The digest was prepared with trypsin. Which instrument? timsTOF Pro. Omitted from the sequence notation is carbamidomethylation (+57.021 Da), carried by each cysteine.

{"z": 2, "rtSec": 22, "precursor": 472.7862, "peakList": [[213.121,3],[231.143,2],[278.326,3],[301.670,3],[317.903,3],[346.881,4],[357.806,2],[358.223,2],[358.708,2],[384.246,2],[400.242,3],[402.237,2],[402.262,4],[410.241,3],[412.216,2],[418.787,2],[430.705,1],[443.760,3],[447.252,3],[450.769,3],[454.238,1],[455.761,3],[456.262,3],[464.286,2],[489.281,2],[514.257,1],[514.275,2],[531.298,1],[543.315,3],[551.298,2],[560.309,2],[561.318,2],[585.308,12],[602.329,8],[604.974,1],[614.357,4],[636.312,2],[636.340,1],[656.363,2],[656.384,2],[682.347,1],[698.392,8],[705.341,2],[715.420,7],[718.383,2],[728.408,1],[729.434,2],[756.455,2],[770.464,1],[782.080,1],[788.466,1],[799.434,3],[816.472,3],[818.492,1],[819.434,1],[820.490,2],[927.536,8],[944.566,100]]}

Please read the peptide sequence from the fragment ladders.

The precursor, m/z 472.7862 with charge state 2+, has neutral mass 943.558 Da.

y ions, from the C-terminus, starting at water plus a proton (19.018):
y? 402.262: +383.244 = a gap, left open
y? 531.298: +129.036 = E
y? 602.329: +71.031 = A
y? 715.420: +113.091 = L/I
y? 816.472: +101.052 = T
Interval from the last y ion to the full peptide (MH+): 128.09 = K

b series, reading in from the N-terminus, initial value a proton (1.007):
b? 543.315: +542.308 = a gap, left open
b? 614.357: +71.042 = A
b? 770.464: +156.107 = R
Taking water and the last b ion from MH+ leaves 156.09 = R

It matches KTIAEARR, which is 943.556 Da by calculation. The masses do not tell L from I, so that choice is not read from the ladders.

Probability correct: 99%
Labelled peaks: y3 402.262; y4 531.298; y5 602.329; y5²⁺ 301.670; y6 715.420; y7 816.472; b5 543.315; b6 614.357; b7 770.464; y3-H2O 384.246; y4-NH3 514.275; y5-NH3 585.308; y6-NH3 698.392; y7-NH3 799.434; b2-NH3 213.121; precursor 944.566